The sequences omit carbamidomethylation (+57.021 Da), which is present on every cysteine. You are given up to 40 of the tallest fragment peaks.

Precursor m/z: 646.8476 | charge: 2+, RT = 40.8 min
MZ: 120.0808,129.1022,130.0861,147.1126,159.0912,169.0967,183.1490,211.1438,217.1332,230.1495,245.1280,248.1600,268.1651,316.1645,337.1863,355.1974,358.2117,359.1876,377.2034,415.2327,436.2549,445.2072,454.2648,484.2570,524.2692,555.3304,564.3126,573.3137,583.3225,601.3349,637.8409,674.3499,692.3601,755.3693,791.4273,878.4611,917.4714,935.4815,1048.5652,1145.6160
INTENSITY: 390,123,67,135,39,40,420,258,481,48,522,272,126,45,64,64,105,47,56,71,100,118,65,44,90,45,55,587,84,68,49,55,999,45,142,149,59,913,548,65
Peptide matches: unassigned
Observed mass: 1291.681 Da

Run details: enzyme=trypsin. Note that the instrument was Q Exactive Plus.